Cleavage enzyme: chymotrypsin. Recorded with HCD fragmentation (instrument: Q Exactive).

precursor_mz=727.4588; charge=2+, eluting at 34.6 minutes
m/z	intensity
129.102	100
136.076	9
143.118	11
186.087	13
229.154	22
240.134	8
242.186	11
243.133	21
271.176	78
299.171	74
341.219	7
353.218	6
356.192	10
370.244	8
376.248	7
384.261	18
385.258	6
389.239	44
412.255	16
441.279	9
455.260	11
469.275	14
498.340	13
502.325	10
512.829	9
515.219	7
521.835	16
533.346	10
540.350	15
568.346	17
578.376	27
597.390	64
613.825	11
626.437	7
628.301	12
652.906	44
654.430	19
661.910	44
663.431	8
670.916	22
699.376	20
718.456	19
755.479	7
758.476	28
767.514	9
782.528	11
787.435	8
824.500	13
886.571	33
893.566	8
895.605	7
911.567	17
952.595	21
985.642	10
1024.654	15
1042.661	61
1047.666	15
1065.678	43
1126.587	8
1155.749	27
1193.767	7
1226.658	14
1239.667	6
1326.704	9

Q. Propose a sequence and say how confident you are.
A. AGGIIGVKGAKIKEL
Confidence: 99%

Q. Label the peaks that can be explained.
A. a4 = 271.176, b4 = 299.171, b13^2 = 597.390, y10 = 1042.661, b14^2 = 661.910, b14-H2O^2 = 652.906, y3 = 389.239, b12 = 1065.678, y8 = 886.571, y7 = 758.476, y11^2 = 578.376, y11 = 1155.749, b11 = 952.595, y2-H2O = 243.133, precursor-H2O^2 = 718.456, y13-H2O^2 = 654.430, a5 = 384.261, b7 = 568.346, b5 = 412.255, y10^2 = 521.835, y10-H2O = 1024.654, b12-H2O = 1047.666, a7 = 540.350, b6 = 469.275, b3 = 186.087, b10 = 824.500, int(KI) = 242.186, y4 = 502.325, b12^2 = 533.346, y9 = 985.642, y10-H2O^2 = 512.829, a6 = 441.279, y13^2 = 663.431, int(GAKI) = 370.244, b13 = 1193.767, int(GGII) = 341.219, int(KGAK) = 385.258

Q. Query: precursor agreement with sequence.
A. Against the calculated m/z of 727.4587, the error is +0.2 ppm.

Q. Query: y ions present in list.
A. y3, y4, y7, y8, y9, y10, y11 and y13.

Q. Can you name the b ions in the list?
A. b3, b4, b5, b6, b7, b10, b11, b12, b13 and b14.